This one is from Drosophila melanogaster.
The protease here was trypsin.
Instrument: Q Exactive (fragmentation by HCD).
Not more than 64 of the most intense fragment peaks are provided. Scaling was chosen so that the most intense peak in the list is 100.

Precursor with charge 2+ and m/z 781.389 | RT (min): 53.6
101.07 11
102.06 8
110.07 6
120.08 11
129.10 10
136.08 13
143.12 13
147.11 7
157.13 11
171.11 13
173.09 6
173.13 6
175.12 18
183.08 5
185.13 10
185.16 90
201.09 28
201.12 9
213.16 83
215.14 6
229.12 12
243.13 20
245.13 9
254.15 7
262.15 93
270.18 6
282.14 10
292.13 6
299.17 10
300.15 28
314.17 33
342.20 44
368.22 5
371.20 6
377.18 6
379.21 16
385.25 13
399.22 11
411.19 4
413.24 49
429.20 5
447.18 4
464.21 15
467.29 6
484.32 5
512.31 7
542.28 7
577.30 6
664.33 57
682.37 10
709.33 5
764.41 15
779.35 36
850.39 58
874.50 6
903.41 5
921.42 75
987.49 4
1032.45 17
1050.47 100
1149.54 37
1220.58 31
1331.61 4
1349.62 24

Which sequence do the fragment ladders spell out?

A precursor at m/z 781.389 with charge 2+ means a neutral mass of 1560.763 Da.

The y series is read from the C-terminus and starts from water plus a proton (19.018):
y1 175.12: +156.10 = R
y2 262.15: +87.03 = S
y3 377.18: +115.03 = D
y4 464.21: +87.03 = S
y5 577.30: +113.09 = L/I
y6 664.33: +87.03 = S
y7 779.35: +115.02 = D
y8 850.39: +71.04 = A
y9 921.42: +71.03 = A
y10 1050.47: +129.05 = E
y11 1149.54: +99.07 = V
y12 1220.58: +71.04 = A
y13 1349.62: +129.04 = E
MH+ minus the last y ion: 212.15 = possibly L/I + V (order not shown)

We read the b series from the N-terminus, starting from a proton (1.007):
b2 213.16: +212.15 = possibly L/I + V (order not shown)
b3 342.20: +129.04 = E
b4 413.24: +71.04 = A
b5 512.31: +99.07 = V

Putting the steps together: [212.15 Da]EAVEAADSLSDSR. This is not a full sequence. L stands for leucine or isoleucine, which have the same mass.

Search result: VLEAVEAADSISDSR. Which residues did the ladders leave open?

The gap of 212.15 is VL, calculated 212.152.
Whole peptide: calculated 1560.763 Da, measured 1560.763.

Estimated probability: 0.99
Peak labels: 1050.47 is y10 | 262.15 is y2 | 185.16 is a2 | 213.16 is b2 | 921.42 is y9 | 850.39 is y8 | 664.33 is y6 | 413.24 is b4 | 342.20 is b3 | 1149.54 is y11 | 779.35 is y7 | 314.17 is int(LEA) | 1220.58 is y12 | 300.15 is int(EAV) | 201.09 is int(EA) | 1349.62 is y13 | 243.13 is int(LE) | 175.12 is y1 | 1032.45 is y10-H2O | 464.21 is y4 | 171.11 is int(AV) | 385.25 is a4 | 143.12 is int(AV-CO) | 229.12 is int(VE) | 282.14 is int(EAV-H2O) | 201.12 is int(SI) | 245.13 is y2-NH3 | 102.06 is immonium E | 512.31 is b5 | 215.14 is int(LE-CO) | 577.30 is y5 | 173.13 is int(SI-CO) | 377.18 is y3 | 173.09 is int(EA-CO) | 183.08 is int(EA-H2O) | 903.41 is y9-H2O | 447.18 is y4-NH3 | 1331.61 is y13-H2O